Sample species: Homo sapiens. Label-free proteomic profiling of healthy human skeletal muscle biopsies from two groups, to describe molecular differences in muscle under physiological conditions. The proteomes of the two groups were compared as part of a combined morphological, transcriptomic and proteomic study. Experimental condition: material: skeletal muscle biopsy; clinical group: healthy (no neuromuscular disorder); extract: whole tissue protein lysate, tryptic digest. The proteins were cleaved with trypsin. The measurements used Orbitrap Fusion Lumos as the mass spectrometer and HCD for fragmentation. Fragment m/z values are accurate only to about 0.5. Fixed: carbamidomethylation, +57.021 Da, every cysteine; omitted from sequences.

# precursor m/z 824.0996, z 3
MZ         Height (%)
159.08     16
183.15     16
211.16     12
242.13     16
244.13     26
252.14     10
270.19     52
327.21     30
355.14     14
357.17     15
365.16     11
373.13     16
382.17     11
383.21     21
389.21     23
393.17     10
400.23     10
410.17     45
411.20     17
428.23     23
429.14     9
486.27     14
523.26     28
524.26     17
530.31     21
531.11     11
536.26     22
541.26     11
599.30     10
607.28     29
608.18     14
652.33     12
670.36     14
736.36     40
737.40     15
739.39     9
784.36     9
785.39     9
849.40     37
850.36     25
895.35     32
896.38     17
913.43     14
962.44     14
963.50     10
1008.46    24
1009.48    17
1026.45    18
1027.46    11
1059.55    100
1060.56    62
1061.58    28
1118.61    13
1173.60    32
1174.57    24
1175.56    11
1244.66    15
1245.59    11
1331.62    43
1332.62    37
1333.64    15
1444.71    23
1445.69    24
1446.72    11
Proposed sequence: [+27.9949]-IQGTLEDQIISANPLLEAFGNAK, more likely than not, 75% or something else, less likely, 25%
Measured neutral mass: 2469.277 Da
Labelled peaks: a2 (242.13); b2-H2O (252.14); b2 (270.19); b3 (327.21); y4 (389.21); a4 (400.23); b4-H2O (410.17); b4 (428.23); b4 isotope (429.14); b5-H2O (523.26); y10++ (530.31); y5 (536.26); b5 (541.26); y6 (607.28); y6 isotope (608.18); b6-H2O (652.33); b6 (670.36); y7 (736.36); y7 isotope (737.40); b7 (785.39); y8 (849.40); y8 isotope (850.36); b8-H2O (895.35); b8 (913.43); y9 (962.44); y9 isotope (963.50); b9-H2O (1008.46); b9 (1026.45); b9 isotope (1027.46); y10 (1059.55); y10 isotope (1060.56); y11 (1173.60); y11 isotope (1174.57); y12 (1244.66); y12 isotope (1245.59); y13 (1331.62); y13 isotope (1332.62); y14 (1444.71); y14 isotope (1445.69)